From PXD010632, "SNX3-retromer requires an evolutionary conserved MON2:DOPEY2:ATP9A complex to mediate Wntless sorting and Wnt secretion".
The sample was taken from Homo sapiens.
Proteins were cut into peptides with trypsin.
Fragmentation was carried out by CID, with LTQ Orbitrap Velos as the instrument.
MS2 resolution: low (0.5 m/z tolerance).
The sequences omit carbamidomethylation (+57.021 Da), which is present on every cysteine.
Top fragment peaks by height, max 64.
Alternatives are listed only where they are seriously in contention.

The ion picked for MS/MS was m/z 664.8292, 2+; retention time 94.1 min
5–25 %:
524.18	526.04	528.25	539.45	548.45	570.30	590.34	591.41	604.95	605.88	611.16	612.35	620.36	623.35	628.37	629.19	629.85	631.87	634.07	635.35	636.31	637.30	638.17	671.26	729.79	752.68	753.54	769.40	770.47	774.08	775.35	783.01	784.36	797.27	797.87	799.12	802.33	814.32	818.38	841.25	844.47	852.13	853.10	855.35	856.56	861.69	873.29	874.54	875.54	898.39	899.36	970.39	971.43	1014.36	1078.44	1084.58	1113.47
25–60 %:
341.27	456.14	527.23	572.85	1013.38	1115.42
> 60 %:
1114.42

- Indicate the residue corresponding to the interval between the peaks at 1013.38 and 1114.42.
  Difference 101.04, in line with threonine (T) (residue mass 101.05).

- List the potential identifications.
  TLTDEELADWK[Label:13C(6)15N(2)]
Posterior probability: 0.99

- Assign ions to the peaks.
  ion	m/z
y2	341.27
y3	456.14
y4	527.23
y4+i	528.25
b6-H2O	671.26
y6	769.40
y6+i	770.47
b7-H2O	784.36
b7	802.33
b8-H2O	855.35
b8	873.29
y7	898.39
y7+i	899.36
b9-H2O	970.39
y8	1013.38
y8+i	1014.36
y9	1114.42
y9+i	1115.42

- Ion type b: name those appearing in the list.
  b7 and b8.

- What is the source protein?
  Signal transducer and activator of transcription 3 (STAT3, P40763), residues 234 to 244.

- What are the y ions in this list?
  y2, y3, y4, y6, y7, y8 and y9.

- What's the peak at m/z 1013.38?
  m/z 1013.38 is assigned as y8, that is, the last 8 residues (DEELADWK), charge 1+.